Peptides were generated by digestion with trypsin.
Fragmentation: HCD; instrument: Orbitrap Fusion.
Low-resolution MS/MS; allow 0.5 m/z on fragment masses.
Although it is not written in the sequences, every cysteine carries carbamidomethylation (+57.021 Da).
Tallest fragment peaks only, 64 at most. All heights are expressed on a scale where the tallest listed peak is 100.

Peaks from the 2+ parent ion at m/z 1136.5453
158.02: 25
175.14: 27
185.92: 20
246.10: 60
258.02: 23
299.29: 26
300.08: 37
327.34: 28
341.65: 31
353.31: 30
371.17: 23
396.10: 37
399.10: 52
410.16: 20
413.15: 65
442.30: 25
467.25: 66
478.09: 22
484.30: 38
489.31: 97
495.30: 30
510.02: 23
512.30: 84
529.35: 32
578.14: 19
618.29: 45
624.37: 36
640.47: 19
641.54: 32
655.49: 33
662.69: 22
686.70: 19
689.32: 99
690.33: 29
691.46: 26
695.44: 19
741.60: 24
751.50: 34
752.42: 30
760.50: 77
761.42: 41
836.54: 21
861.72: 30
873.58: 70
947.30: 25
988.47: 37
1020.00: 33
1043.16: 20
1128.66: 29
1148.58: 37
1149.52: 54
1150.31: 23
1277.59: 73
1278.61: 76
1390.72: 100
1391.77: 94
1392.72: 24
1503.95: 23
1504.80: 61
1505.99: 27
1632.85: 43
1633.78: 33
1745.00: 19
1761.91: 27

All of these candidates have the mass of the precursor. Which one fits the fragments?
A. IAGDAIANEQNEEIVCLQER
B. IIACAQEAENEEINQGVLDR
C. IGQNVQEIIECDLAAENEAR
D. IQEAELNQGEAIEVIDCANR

Candidate C: IGQNVQEIIECDLAAENEAR. Counting the matched b and y ions gives 1 for A, 3 for B, 19 for C and 3 for D.

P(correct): 99%
Fragment assignments: 1390.72 [y12], 689.32 [y6], 489.31 [y4], 1391.77 [y12 iso1], 512.30 [b5], 760.50 [y7], 1277.59 [y11], 873.58 [y8], 413.15 [b4], 246.10 [y2], 618.29 [y5], 1632.85 [y14], 761.42 [y7 iso1], 484.30 [a5], 1148.58 [y10], 988.47 [y9], 751.50 [b7-H2O], 1633.78 [y14 iso1], 495.30 [b5-NH3], 690.33 [y6 iso1], 175.14 [y1], 299.29 [b3], 1503.95 [y13], 640.47 [b6]